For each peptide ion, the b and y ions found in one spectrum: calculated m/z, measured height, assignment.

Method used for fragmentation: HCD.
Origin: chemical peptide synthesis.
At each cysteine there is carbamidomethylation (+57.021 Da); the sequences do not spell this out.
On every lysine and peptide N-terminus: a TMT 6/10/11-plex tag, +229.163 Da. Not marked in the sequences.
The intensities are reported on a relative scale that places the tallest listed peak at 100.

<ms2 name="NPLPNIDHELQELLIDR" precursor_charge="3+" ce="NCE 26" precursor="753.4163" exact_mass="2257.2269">
<masses>175.119 290.146 344.213 403.230 516.314 554.350 565.811 629.398 630.333 633.346 686.875 690.859 747.402 750.904 758.441 765.446 815.425 852.949 871.967 878.530 886.499 928.509 958.018 985.051 993.557 999.583 1042.565 1128.626 1130.616 1265.685 1380.712 1704.891</masses>
<heights>26.0 9.0 18.0 11.0 11.0 29.0 43.0 15.0 100.0 68.0 52.0 13.0 99.0 30.0 17.0 16.0 31.0 18.0 26.0 12.0 34.0 24.0 16.0 9.0 43.0 47.0 30.0 31.0 2.0 9.0 8.0 2.0</heights>
<assignment>"y1" "y2" "b1" "y3" "y4" "b3" "b8^2+" "y5" "b9^2+" "y10^2+" "b10^2+" "y11^2+" "y12^2+" "b11^2+" "y6" "b5" "b12^2+" "y14^2+" "b13^2+" "b6" "y7" "b14^2+" "y16^2+" "b15^2+" "b7" "y8" "b16^2+" "y9" "b8" "y10" "y11" "y14"</assignment>
</ms2>

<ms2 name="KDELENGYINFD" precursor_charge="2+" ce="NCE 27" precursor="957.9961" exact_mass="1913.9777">
<masses>281.113 395.156 508.240 587.428 594.337 622.848 702.455 704.380 760.922 817.943 831.498 891.477 944.582 1073.624 1187.667 1244.689 1407.752 1520.836</masses>
<heights>11.0 8.0 3.0 3.0 10.0 32.0 11.0 100.0 78.0 89.0 3.0 32.0 4.0 6.0 4.0 3.0 8.0 5.0</heights>
<assignment>"y2" "y3" "y4" "b1" "b6^2+" "b7^2+" "b2" "b8^2+" "b9^2+" "b10^2+" "b3" "b11^2+" "b4" "b5" "b6" "b7" "b8" "b9"</assignment>
</ms2>

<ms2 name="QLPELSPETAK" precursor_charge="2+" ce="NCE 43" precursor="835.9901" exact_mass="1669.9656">
<masses>358.229 376.276 447.313 471.313 548.361 568.366 677.403 697.408 774.456 810.492 861.488 897.524 974.572 1200.667</masses>
<heights>100.0 17.0 10.0 25.0 10.0 1.0 2.0 9.0 15.0 3.0 5.0 2.0 2.0 3.0</heights>
<assignment>"b1" "y1" "y2" "b2" "y3" "b3" "y4" "b4" "y5" "b5" "y6" "b6" "y7" "y9"</assignment>
</ms2>